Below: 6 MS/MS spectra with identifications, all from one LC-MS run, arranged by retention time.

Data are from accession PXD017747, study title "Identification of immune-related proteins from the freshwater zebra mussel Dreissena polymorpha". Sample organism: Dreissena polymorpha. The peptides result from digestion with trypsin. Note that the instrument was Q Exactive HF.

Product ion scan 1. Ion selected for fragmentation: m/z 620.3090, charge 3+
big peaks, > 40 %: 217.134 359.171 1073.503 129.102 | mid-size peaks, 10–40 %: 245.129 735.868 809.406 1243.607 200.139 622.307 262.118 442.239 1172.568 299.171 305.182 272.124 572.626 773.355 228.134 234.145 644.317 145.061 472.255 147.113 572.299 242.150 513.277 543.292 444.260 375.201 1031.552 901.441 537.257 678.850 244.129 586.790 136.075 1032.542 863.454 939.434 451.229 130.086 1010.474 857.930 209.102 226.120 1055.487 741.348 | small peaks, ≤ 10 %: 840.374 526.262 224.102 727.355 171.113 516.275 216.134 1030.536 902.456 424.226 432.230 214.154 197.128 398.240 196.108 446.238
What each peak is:
147.113,y1
234.145,y2
305.182,y3
442.239,y4
513.277,y5
644.317,y6
773.355,y7
451.229,y8 2+
1073.503,y10
537.257,y10 2+
1172.568,y11
586.790,y11 2+
1243.607,y12
622.307,y12 2+
678.850,y13 2+
735.868,y14 2+
809.406,y15 2+
857.930,y16 2+
145.061,b2
129.102,y1-H2O
130.086,y1-NH3
216.134,y2-H2O
424.226,y4-H2O
1055.487,y10-H2O
727.355,y14-NH3 2+
224.102,b3-H2O
171.113,internal AV
200.139,internal NI-CO
209.102,internal AH
217.134,internal PF-CO
228.134,internal NI
244.129,internal DK
245.129,internal PF
262.118,internal FN
272.124,internal VGD
299.171,internal NIA
359.171,internal PFN
375.201,internal FNI
398.240,internal NIAV
446.238,internal FNIA
472.255,internal PFNI
543.292,internal PFNIA
Possible peptides:
#1 GSPFNIAVGDKEMAHASK 0.99

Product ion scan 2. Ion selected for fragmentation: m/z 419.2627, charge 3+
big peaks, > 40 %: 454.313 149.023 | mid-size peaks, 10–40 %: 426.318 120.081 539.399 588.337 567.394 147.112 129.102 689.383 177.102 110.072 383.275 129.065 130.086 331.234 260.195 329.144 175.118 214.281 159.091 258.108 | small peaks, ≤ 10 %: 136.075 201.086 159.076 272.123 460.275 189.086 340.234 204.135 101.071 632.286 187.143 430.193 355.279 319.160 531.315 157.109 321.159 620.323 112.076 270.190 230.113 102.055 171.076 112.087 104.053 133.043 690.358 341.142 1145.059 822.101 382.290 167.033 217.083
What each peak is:
147.112,y1
260.195,y2
331.234,y3
460.275,y4
531.315,y5
588.337,y6
689.383,y7
270.190,b2
383.275,b3
454.313,b4
567.394,b5
129.102,y1-H2O
130.086,y1-NH3
355.279,a3
426.318,a4
539.399,a5
101.071,internal GA-CO
129.065,internal GA
159.076,internal TG
201.086,internal AE
230.113,internal TGA
258.108,internal GAE
272.123,internal AEA
329.144,internal GAEA
102.055,imm(E)
112.087,imm(R-NH3)
Possible peptides:
#1 RIIAITGAEALK 0.99

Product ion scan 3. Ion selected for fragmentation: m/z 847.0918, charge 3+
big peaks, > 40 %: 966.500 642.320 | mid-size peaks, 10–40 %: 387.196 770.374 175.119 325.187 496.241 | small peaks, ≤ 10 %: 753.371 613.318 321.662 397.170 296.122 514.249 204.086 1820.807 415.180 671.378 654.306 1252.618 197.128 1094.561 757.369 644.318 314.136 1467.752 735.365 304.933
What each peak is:
175.119,y1
387.196,y3
642.320,y6
321.662,y6 2+
770.374,y7
966.500,y9
1094.561,y10
1252.618,y12
654.306,b7-H2O
753.371,b8-H2O
197.128,internal PV
296.122,internal PSE-H2O
314.136,internal PSE
325.187,internal QPV
415.180,internal TPSE
514.249,internal PSETV
613.318,internal PSETVV
Possible peptides:
#1 GTPSETVVTVTGGTGTQPVQPGTPDR 0.90

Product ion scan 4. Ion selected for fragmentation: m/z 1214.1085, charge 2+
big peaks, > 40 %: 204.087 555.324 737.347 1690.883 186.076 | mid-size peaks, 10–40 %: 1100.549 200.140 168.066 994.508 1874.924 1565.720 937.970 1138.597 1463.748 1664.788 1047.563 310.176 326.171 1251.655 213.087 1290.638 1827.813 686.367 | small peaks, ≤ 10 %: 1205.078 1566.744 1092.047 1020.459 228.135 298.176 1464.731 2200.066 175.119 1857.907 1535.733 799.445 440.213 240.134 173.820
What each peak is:
310.176,y2
737.347,y7
1020.459,y10
1535.733,y14
1664.788,y15
1874.924,y17
937.970,y17 2+
994.508,y18 2+
2200.066,y20
1100.549,y20 2+
228.135,b2
440.213,b4
1690.883,b15
1857.907,y17-NH3
1092.047,y20-NH3 2+
200.140,a2
213.087,internal PD
326.171,internal LPD
Possible peptides:
#1 NLPDLPLEVRPYPADGPSGEYK 0.90

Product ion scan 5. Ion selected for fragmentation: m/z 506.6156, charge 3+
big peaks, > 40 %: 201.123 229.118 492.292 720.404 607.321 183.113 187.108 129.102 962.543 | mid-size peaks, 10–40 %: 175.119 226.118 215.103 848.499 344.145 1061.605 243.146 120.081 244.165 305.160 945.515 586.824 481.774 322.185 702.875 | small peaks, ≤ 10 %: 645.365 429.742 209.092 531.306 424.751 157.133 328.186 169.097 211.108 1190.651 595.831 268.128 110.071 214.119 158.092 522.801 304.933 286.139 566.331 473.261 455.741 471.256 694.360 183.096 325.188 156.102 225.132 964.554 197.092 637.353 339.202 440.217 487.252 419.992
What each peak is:
175.119,y1
322.185,y2
492.292,y4
607.321,y5
720.404,y6
848.499,y7
424.751,y7 2+
962.543,y8
481.774,y8 2+
1061.605,y9
531.306,y9 2+
1190.651,y10
595.831,y10 2+
645.365,y11 2+
702.875,y12 2+
229.118,b2
328.186,b3
158.092,y1-NH3
305.160,y2-NH3
945.515,y8-NH3
473.261,y8-NH3 2+
522.801,y9-NH3 2+
586.824,y10-H2O 2+
694.360,y12-NH3 2+
211.108,b2-H2O
201.123,a2
187.108,internal DV-CO
214.119,internal VN
215.103,internal DV
243.146,internal NK
286.139,internal LDG
344.145,internal DVE
471.256,internal EVNK
120.081,imm(F)
Possible peptides:
#1 LDVEVNKLDGLFR 0.99

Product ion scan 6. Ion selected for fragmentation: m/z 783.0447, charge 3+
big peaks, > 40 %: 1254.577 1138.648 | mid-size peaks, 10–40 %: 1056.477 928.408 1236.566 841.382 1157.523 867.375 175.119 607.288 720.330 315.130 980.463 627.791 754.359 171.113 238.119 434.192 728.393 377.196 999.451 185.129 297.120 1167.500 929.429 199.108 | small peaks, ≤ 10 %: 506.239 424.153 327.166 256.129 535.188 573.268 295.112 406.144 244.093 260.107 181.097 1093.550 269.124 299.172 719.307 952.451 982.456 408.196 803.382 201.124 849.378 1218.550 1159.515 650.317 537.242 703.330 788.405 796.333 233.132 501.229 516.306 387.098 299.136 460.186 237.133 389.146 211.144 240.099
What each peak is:
175.119,y1
377.196,y3
506.239,y4
607.288,y5
754.359,y6
841.382,y7
928.408,y8
999.451,y9
1056.477,y10
1157.523,y11
1254.577,y12
627.791,y12 2+
952.451,y17 2+
185.129,b2
573.268,b5
720.330,b6
867.375,b7
980.463,b8
1093.550,b9
1236.566,y12-H2O
171.113,internal PT-CO
181.097,internal PT-H2O
199.108,internal PT
211.144,internal LP
238.119,internal PTG-H2O
256.129,internal PTG
260.107,internal MQ
295.112,internal FM[Oxidation]
327.166,internal PTGA
389.146,internal MQE
406.144,internal EFM[Oxidation]-H2O
408.196,internal FM[Oxidation]I
424.153,internal EFM[Oxidation]
460.186,internal AMQE
501.229,internal PTGASS
Possible peptides:
#1 LAMQEFM[Oxidation]ILPTGASSFTEAMR 0.98